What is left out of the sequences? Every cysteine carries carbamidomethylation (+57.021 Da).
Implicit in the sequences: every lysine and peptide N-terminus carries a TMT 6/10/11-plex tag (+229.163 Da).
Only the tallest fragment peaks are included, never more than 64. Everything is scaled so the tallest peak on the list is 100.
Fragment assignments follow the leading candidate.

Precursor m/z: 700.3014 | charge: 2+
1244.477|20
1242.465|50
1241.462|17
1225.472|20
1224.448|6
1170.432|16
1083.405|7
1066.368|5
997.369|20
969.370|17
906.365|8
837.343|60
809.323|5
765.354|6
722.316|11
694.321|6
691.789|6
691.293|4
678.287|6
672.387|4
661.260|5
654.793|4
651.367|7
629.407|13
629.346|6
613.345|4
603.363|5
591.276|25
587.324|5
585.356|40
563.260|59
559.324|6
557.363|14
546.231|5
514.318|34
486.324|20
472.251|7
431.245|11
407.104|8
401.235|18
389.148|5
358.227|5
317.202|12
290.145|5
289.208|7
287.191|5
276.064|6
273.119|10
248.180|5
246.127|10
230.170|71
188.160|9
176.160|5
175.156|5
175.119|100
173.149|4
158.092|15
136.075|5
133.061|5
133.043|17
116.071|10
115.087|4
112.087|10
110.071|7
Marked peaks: {"175.119": "y1", "290.145": "y2", "563.260": "y4", "678.287": "y5", "809.323": "y6", "1083.405": "y8", "317.202": "b1", "431.245": "b2", "591.276": "b3", "722.316": "b4", "837.343": "b5", "997.369": "b6", "158.092": "y1-NH3", "273.119": "y2-NH3", "546.231": "y4-NH3", "661.260": "y5-NH3", "1066.368": "y8-NH3", "289.208": "a1", "694.321": "a4", "691.293": "p-H2O++", "691.789": "p-NH3++", "276.064": "int(DC)", "389.148": "int(DCL)", "407.104": "int(CMD)", "112.087": "imm. R-NH3", "133.043": "imm. C(cam)", "230.170": "cleaved tag"}
Peptide candidates:
1) SNCMDCLDR (confidence 99%)
Formula: C50[13C]4H91N16[15N]O20S3; Calculated monoisotopic mass: 1398.5893 Da; Precursor error: -0.7 ppm; Share of listed intensity explained: 54%; Backbone bonds with an ion: 8 of 8; From protein: Phosphatidylinositol-3-phosphatase SAC1 (SACM1L, Q9NTJ5); Position in protein: 387-395; Neutral mass: 1398.588 Da; Residues the ladder does not order: none

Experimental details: The sample material stems from Homo sapiens. Recorded for this sample: strain: HEK293; material: cell lysate; treatment: anti-myc co-immunoprecipitation (PMP22 bait); extract: anti-myc immunoprecipitate; method: TMT 6-plex, MudPIT LC-MS/MS. The peptides come from proteins digested with trypsin. These are HCD spectra.